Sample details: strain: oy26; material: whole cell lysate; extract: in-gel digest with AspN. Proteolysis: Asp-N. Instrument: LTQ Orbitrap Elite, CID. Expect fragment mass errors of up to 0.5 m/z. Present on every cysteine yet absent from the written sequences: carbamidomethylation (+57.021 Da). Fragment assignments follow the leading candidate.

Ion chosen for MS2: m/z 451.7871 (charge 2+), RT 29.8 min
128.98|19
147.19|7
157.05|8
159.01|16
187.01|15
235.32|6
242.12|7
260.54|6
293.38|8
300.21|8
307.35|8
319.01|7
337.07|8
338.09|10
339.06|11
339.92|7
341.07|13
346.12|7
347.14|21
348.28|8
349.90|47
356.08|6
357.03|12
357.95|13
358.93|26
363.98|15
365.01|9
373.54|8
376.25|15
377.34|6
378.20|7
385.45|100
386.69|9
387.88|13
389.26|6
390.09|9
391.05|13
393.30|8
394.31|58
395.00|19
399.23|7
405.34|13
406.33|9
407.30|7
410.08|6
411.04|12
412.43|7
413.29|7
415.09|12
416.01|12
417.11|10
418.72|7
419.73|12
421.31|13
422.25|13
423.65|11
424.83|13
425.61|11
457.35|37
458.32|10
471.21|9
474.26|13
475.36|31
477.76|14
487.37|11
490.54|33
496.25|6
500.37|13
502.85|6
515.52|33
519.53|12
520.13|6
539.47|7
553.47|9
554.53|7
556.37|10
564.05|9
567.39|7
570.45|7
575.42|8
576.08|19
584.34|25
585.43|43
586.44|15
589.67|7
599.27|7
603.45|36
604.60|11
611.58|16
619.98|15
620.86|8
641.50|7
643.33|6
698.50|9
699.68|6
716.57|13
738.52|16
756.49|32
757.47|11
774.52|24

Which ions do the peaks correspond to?
y1 147.19
y3 347.14
y4 475.36
y5 603.45
y6 716.57
y6(2+) 358.93
y7(2+) 394.31
b2 187.01
b3 300.21
b5 556.37
b6 643.33
b7 756.49
y2-H2O 242.12
y6-H2O 698.50
b7-H2O 738.52
a2 159.01
y5 M+1 604.60
b7 M+1 757.47

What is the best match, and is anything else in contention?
{"DALKKSLK": "high"}

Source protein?
Threonine dehydratase, mitochondrial (SPBC1677.03c, O94634), residues 302 to 309.

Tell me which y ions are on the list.
y1, y3, y4, y5, y6 and y7.

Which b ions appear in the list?
b2, b3, b5, b6 and b7.

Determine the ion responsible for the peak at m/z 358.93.
The identity of the m/z 358.93 peak is y6(2+): the last 6 residues (LKKSLK), charge 2+.